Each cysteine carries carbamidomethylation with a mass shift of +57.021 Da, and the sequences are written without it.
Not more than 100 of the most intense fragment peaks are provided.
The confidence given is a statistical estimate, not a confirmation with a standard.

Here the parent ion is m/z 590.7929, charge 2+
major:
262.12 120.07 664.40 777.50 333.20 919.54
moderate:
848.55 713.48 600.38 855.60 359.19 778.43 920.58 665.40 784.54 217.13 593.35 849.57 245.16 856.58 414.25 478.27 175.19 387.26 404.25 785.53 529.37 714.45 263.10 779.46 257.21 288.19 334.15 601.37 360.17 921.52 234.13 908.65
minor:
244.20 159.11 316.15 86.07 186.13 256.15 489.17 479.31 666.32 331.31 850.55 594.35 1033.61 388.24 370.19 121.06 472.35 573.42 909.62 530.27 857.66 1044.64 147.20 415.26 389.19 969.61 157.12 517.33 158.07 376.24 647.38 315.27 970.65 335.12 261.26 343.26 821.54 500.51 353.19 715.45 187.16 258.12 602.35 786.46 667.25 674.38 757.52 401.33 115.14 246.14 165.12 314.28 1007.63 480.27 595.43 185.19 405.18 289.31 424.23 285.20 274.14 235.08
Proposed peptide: FNAALADM(ox)GVR
Posterior probability: 0.99
Calculated mass: 1179.5706 Da; Explained intensity: 52%; Backbone bonds with an ion: 10 of 10; From protein: Uncharacterized protein (TGME49_246720, A0A125YIW9); Residues: 62-72; Organism: Toxoplasma gondii; Precursor neutral mass: 1179.571 Da; Order not fixed by the main ion series: none
Ion assignments:
immonium L/I	86.07
y1	175.19
a2	234.13
b2-H2O	244.20
b2-NH3	245.16
y2-H2O	256.15
y2-NH3	257.21
b2	262.12
y2	274.14
y3-NH3	314.28
b3-H2O	315.27
b3-NH3	316.15
y3	331.31
b3	333.20
a4	376.24
b4-NH3	387.26
b4-NH3 iso1	388.24
b4	404.25
b4 iso1	405.18
y4	478.27
y4 iso1	479.31
b5	517.33
y5	593.35
y5 iso1	594.35
y6-NH3	647.38
y6	664.40
y6 iso1	665.40
y7	777.50
y7 iso1	778.43
y8	848.55
y8 iso1	849.57
y9	919.54
y9 iso1	920.58
y10	1033.61

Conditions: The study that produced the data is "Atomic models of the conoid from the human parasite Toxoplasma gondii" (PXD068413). The analysed material came from Toxoplasma gondii. The digest was prepared with trypsin. The mass spectrometer was Orbitrap Eclipse. MS2 resolution: low (0.5 m/z tolerance).